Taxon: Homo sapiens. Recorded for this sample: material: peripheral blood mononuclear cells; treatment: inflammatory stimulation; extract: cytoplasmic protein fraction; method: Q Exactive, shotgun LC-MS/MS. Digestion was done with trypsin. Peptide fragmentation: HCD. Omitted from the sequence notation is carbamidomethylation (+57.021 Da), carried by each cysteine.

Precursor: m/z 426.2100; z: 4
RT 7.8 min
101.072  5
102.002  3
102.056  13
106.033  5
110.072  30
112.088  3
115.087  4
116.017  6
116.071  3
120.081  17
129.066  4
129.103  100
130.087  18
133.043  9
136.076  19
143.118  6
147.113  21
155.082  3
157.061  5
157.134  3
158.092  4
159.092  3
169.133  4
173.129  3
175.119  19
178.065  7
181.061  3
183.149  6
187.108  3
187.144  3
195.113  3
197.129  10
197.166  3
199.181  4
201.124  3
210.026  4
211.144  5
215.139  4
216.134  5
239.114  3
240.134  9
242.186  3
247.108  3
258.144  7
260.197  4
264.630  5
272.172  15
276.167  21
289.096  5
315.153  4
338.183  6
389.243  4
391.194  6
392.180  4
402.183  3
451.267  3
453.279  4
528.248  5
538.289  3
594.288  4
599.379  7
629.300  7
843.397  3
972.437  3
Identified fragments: y1 +R 175.119 | y2 +T 276.167 | y3 +D 391.194 | y4 +H 528.248 | y4^2+ 264.630 | y5 +T 629.300 | y5^2+ 315.153 | y7 +DV 843.397 | y8 +E 972.437 | y10^2+ +SK 594.288 | b2 +CQ 289.096 | b3 +L 402.183 | y1-17 158.092 | a1 133.043 | VTH internal 338.183 | immonium Q 101.072 | immonium E 102.056 | immonium H 110.072 | immonium R-17 112.088
Proposed sequence: CQLISKEDVTHDTR, 0.99
PTMs: only the fixed ones | Monoisotopic mass: 1700.8152 Da | Error: -2.5 ppm | Backbone bonds with an ion: 10 of 13 | Source protein: Cytochrome b5 reductase 4 (CYB5R4, Q7L1T6) | Position in protein: 278-291 | Taxon: Homo sapiens | Order taken from the database: C1-Q2, S5-K6, D8-V9